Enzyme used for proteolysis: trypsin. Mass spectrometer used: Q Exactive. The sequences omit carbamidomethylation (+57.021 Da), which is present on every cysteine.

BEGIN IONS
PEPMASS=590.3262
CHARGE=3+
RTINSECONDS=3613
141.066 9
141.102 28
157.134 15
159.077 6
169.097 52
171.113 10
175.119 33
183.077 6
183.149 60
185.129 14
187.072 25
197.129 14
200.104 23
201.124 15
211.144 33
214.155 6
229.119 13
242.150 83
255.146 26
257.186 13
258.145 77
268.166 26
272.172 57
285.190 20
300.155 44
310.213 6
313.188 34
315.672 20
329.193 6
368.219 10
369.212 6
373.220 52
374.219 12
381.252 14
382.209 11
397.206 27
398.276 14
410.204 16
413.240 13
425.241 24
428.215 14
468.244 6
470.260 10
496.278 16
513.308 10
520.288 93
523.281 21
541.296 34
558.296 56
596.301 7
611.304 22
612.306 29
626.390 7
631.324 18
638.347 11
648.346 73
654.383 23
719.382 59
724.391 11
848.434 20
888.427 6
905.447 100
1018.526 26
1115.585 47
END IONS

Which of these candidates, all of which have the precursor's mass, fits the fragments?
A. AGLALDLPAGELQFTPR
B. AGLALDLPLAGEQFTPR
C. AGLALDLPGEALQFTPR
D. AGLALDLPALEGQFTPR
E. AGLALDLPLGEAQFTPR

Answer: E (AGLALDLPLGEAQFTPR). Series b and y, matched ions: 12 for A, 13 for B, 12 for C, 12 for D and 15 for E.

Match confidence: 98%
Fragment ions:
ion	m/z
y_8	905.447
y_4	520.288
b_3	242.150
y_5	648.346
internal LP-CO	183.149
y_6	719.382
y_2	272.172
y_10^2+	558.296
y_3	373.220
y_10	1115.585
internal ALD	300.155
b_6	541.296
b_4	313.188
y_1	175.119
internal LP	211.144
internal PLGE	397.206
y_9	1018.526
internal PLG	268.166
y_2-NH3	255.146
internal GE	187.072
b_7	654.383
internal AQ	200.104
y_5-H2O^2+	315.672
a_4	285.190
y_7	848.434
y_5-NH3	631.324
internal LD-CO	201.124
internal LA-CO	157.134
internal LPLG	381.252
internal LA	185.129
internal LALD	413.240
internal LD	229.119
internal GL	171.113
a_7	626.390
internal PLGEAQ	596.301
y_8-NH3	888.427
a_3	214.155
internal GE-CO	159.077
internal PLGEA	468.244